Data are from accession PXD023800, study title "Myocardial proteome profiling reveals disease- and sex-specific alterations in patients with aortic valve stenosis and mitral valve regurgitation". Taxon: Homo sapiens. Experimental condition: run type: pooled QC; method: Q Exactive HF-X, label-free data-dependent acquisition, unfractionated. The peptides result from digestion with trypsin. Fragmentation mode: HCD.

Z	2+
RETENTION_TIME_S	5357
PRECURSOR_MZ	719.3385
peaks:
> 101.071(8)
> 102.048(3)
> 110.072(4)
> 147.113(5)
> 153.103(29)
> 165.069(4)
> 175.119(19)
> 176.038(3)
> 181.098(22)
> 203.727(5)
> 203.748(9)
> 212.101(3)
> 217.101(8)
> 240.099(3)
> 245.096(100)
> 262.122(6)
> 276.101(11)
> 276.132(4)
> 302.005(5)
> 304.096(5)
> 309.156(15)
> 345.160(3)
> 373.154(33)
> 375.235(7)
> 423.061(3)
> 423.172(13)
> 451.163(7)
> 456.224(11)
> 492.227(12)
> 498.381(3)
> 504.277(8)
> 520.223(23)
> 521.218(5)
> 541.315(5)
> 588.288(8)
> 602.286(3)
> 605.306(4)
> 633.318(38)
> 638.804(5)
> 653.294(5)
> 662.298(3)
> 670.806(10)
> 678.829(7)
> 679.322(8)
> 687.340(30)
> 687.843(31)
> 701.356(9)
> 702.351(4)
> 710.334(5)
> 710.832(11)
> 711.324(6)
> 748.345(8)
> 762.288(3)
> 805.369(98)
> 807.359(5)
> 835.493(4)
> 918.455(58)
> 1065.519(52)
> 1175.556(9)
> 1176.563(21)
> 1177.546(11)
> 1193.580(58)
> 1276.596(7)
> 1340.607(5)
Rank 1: PM[+15.9949]QFLGDEETVR
ID confidence: 98%
Also possible: none in contention
Theoretical neutral mass: 1436.6606 Da; Error: +1.3 ppm; Matched intensity: 64%; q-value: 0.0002
Ions assigned: [(245.10, "b2"), (1193.58, "y10"), (918.46, "y8"), (1065.52, "y9"), (373.15, "b3"), (687.84, "parent-CH4SO(2+) isotope"), (687.34, "parent-CH4SO(2+)"), (520.22, "b4"), (181.10, "b2-CH4SO"), (1176.56, "y10-NH3"), (175.12, "y1"), (309.16, "b3-CH4SO"), (423.17, "internal M[+15.9949]QF"), (492.23, "a4"), (276.10, "internal M[+15.9949]Q"), (710.83, "parent-NH3(2+)"), (456.22, "b4-CH4SO"), (670.81, "y11(2+)"), (748.35, "y6"), (504.28, "y4"), (101.07, "imm(Q)"), (217.10, "a2"), (588.29, "y10-H2O(2+)"), (375.24, "y3"), (1340.61, "y11"), (710.33, "parent-H2O(2+)"), (276.13, "internal QF"), (345.16, "a3"), (662.30, "y11-NH3(2+)")]